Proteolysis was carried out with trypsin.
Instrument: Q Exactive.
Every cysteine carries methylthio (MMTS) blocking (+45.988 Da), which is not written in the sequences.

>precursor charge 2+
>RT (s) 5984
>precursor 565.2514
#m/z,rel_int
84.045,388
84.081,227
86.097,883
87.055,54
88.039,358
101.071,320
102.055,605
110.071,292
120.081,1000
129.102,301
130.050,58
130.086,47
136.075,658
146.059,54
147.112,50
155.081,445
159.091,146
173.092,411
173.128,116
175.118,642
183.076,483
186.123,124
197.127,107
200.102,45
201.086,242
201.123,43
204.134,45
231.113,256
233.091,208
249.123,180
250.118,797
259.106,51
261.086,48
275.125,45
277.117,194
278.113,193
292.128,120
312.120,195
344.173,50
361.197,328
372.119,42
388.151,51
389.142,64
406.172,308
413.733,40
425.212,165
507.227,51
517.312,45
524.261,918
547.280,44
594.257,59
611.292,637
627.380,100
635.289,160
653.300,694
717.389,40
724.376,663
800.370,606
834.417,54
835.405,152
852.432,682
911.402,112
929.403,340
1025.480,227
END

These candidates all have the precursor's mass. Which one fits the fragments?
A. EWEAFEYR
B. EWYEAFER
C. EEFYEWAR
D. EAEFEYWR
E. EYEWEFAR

Answer: D
The number of matched b and y ions is 1 for A, 1 for B, 1 for C, 7 for D and 1 for E.

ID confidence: confident
Annotated peaks: y1 (175.118), y2 (361.197), y3 (524.261), y4 (653.300), y5 (800.370), y6 (929.403), b2 (201.086), y2-17 (344.173), y3-17 (507.227), y4-18 (635.289), y6-18 (911.402), b2-18 (183.076), b3-18 (312.120), a1 (102.055), a2 (173.092), int. EF-28 (249.123), int. EF-18 (259.106), int. EF (277.117), imm(E-18) (84.045), imm(F) (120.081), imm(Y) (136.075), imm(W) (159.091)